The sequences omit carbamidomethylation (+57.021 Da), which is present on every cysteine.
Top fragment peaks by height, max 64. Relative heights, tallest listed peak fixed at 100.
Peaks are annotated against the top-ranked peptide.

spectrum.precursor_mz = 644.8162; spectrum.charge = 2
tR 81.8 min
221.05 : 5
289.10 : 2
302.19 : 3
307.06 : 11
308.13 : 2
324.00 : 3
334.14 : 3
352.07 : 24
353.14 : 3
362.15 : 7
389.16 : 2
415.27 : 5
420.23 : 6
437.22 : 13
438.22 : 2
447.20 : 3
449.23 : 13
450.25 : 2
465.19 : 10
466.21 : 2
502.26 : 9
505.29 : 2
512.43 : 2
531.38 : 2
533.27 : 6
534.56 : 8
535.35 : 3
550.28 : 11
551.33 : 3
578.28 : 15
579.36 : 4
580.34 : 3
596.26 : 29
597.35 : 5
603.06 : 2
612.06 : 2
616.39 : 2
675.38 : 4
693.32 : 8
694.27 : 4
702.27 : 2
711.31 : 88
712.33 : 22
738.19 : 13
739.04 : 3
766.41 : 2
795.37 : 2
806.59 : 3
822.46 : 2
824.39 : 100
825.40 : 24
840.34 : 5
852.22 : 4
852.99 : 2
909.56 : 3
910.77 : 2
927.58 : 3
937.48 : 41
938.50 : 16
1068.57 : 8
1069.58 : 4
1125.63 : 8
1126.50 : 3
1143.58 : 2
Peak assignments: 824.39 [y7], 711.31 [y6], 937.48 [y8], 596.26 [y5], 825.40 [y7 isotope], 352.07 [b3], 712.33 [y6 isotope], 938.50 [y8 isotope], 578.28 [b5], 449.23 [y4], 437.22 [a4], 550.28 [a5], 465.19 [b4], 1068.57 [y9], 693.32 [b6], 1125.63 [y10], 362.15 [y3], 221.05 [b2], 597.35 [y5 isotope], 840.34 [b7], 579.36 [b5 isotope], 675.38 [b6-H2O], 1069.58 [y9 isotope], 353.14 [b3 isotope], 1126.50 [y10 isotope], 334.14 [b3-H2O], 447.20 [b4-H2O], 466.21 [b4 isotope], 450.25 [y4 isotope]
Interpretation: YGMLLDFSSQK, 99%
Molecular formula: C58H89N13O18S
Monoisotopic mass: 1287.6169 Da
Precursor mass error: +0.7 ppm
Intensity explained: 79%
Backbone bonds with an ion: 8 of 10
Source protein: Lipoprotein (mhp377, Q600S7)
Taxon: Mesomycoplasma hyopneumoniae
Observed mass: 1287.618 Da
Stretches of unproven order: S9-K11

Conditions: Species listed for the study: Mesomycoplasma hyopneumoniae 232 and Mycoplasma feriruminatoris. Protease used: trypsin. The measurements used LTQ Orbitrap Velos as the mass spectrometer and CID for fragmentation. Fragments were measured at unit resolution, so match them within 0.5 m/z.